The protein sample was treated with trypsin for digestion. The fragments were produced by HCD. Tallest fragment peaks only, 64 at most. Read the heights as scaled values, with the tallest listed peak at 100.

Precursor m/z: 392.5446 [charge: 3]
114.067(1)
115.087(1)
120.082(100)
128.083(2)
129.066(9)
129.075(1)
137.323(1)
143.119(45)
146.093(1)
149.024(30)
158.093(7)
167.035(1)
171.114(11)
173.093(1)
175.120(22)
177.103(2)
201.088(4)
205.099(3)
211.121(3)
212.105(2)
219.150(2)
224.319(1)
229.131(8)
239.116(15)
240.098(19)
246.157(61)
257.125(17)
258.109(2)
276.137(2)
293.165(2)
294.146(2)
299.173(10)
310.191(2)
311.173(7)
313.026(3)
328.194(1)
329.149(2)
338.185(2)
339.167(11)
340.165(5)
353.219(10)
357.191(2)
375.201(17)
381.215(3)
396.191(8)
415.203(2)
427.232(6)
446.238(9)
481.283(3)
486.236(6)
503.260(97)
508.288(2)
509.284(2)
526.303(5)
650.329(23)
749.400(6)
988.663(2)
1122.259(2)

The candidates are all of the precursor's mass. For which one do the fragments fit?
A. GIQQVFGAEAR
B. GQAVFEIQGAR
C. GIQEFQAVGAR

A fits best.

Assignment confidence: confident
Peak identities:
| m/z | ion |
|---|---|
| 175.120 | y1 |
| 246.157 | y2 |
| 375.201 | y3 |
| 446.238 | y4 |
| 503.260 | y5 |
| 650.329 | y6 |
| 749.400 | y7 |
| 171.114 | b2 |
| 299.173 | b3 |
| 427.232 | b4 |
| 526.303 | b5 |
| 158.093 | y1-17 |
| 229.131 | y2-17 |
| 357.191 | y3-18 |
| 486.236 | y5-17 |
| 508.288 | b5-18 |
| 143.119 | a2 |
| 129.066 | internal GA |
| 173.093 | internal AE-28 |
| 177.103 | internal FG-28 |
| 201.088 | internal AE |
| 205.099 | internal FG |
| 240.098 | internal GAE-18 |
| 257.125 | internal QQ |
| 258.109 | internal GAE |
| 276.137 | internal FGA |
| 329.149 | internal GAEA |
| 120.082 | imm. F |